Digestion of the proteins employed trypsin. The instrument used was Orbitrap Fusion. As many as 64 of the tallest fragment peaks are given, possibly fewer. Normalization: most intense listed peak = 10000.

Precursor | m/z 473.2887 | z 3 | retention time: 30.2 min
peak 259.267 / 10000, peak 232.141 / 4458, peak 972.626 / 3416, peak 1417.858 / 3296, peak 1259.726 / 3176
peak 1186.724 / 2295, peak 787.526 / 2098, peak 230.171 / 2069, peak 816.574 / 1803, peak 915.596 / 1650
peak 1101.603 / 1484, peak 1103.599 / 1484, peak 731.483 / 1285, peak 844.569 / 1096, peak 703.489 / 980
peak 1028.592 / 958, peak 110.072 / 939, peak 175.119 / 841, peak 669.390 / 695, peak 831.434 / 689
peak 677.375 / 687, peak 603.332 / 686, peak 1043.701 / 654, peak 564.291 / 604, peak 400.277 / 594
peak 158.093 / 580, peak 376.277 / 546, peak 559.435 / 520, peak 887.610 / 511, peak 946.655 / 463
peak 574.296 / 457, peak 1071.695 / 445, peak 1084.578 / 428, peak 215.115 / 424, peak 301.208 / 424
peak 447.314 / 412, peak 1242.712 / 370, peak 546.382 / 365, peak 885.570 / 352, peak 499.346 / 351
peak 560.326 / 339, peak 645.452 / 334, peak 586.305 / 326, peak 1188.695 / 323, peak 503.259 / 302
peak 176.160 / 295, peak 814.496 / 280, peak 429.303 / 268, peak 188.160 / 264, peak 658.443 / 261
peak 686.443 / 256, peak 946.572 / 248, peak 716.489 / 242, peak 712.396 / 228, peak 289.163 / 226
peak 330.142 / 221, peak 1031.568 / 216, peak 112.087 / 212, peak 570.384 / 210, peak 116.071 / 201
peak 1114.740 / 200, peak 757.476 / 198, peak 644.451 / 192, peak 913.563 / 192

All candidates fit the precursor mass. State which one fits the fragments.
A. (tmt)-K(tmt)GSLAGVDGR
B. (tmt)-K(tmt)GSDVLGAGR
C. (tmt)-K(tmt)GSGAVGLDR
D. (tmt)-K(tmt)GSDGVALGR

The answer is A.

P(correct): 99%
Peak identities:
232.141,y2
972.626,b6
1417.858,precursor
1186.724,b8
230.171,intact tag
816.574,a4
915.596,b5
731.483,b3
844.569,b4
703.489,a3
175.119,y1
831.434,y9
1043.701,a7
158.093,y1-NH3
559.435,a1
887.610,a5
574.296,y6
1071.695,b7
215.115,y2-NH3
503.259,y5
330.142,y3-NH3
112.087,imm. R-NH3
644.451,b2